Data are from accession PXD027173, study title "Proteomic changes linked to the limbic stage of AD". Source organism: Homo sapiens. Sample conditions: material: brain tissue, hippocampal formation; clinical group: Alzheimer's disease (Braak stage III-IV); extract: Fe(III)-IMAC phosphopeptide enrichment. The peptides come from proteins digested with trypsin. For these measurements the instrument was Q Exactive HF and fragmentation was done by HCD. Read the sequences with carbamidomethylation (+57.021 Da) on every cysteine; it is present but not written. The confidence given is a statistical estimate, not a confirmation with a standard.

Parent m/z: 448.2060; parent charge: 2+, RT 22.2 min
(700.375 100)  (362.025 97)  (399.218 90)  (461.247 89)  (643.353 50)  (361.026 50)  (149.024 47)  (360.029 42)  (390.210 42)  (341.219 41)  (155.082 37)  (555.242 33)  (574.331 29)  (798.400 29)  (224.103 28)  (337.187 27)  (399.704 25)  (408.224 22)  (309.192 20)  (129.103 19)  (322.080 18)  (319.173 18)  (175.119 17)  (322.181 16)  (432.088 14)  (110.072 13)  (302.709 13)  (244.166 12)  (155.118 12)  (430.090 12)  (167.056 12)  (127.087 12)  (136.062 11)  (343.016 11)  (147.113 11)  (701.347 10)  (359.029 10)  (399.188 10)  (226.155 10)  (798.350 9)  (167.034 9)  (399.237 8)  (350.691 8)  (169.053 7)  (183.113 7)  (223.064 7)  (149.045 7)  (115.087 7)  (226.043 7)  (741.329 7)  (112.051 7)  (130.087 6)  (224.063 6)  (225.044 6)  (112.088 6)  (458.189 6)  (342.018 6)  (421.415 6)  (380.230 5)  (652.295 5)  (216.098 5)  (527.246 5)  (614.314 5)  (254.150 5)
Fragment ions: [(175.12, "y1 +R"), (319.17, "y3 +GS"), (390.21, "y4 +A"), (461.25, "y5 +A"), (574.33, "y6 +L"), (741.33, "y7 +S[Phospho]"), (798.35, "y8 +G"), (155.08, "b2 +PG"), (322.08, "b3 +S[Phospho]"), (643.35, "y7-H3PO4"), (322.18, "y7-H3PO4++"), (700.38, "y8-H3PO4"), (350.69, "y8-H3PO4++"), (224.10, "b3-H3PO4"), (337.19, "b4-H3PO4"), (408.22, "b5-H3PO4"), (127.09, "a2"), (399.22, "prec-H3PO4++"), (216.10, "int. AGS"), (112.09, "imm R-NH3")]
ID: PGS[Phospho]LAAGSR
Estimated probability: 99%
Monoisotopic mass: 894.3960 Da
Error: +1.6 ppm
Explained intensity: 48%
Cleavages seen: 7 of 8
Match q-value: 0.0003